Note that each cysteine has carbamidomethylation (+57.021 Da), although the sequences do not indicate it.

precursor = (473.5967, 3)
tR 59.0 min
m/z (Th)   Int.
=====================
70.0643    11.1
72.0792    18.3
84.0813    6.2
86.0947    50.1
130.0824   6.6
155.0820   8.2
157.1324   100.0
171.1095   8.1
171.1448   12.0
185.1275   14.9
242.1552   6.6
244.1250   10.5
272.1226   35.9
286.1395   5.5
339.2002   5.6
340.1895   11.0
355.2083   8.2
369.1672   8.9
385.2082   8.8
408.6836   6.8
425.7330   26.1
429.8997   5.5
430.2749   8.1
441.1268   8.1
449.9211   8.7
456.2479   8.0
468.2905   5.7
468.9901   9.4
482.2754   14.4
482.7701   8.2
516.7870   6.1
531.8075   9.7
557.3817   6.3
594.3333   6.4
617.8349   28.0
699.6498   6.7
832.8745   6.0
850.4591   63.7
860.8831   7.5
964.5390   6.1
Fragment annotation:
| m/z | ion |
|---|---|
| 355.2083 | y3 +AHK |
| 468.2905 | y4 +L |
| 850.4591 | y8 |
| 425.7330 | y8(2+) |
| 482.2754 | y9(2+) +I |
| 531.8075 | y10(2+) +V |
| 617.8349 | y12(2+) +GD |
| 449.9211 | y13(3+) +I |
| 185.1275 | b2 +AI |
| 456.2479 | b5 +GDV |
| 340.1895 | y6-NH3(2+) |
| 157.1324 | a2 |
| 155.0820 | internal PG |
| 272.1226 | internal GDV |
| 286.1395 | internal IGD |
| 385.2082 | internal IGDV |
| 70.0643 | imm P |
| 72.0792 | imm V |
| 84.0813 | imm K-NH3 |
| 86.0947 | imm L/I |
Match: AIGDVIPGPMLAHK
Assignment confidence: 0.85
PTMs: none
Elemental formula: C64H107N17O17S
Theoretical neutral mass: 1417.7752 Da
Mass error: -4.8 ppm
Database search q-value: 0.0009
Protein match: Dihydrolipoyl dehydrogenase (L484_026150, W9R882)
Residues: 345-358
Observed mass: 1417.768 Da
Peptide ends: one end was not made by the enzyme
Residues whose order the peaks leave open: G3-D4, P7-M10, A12-K14

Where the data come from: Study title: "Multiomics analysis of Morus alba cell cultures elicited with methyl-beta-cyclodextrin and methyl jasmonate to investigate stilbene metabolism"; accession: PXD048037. Sampled organism(s): Morus alba. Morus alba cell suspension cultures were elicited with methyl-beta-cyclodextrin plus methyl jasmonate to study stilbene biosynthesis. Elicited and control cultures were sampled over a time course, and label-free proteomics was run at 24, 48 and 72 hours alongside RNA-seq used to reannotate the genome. For digestion, trypsin was used. Note that the data were acquired on 6550 iFunnel Q-TOF LC/MS with CID fragmentation.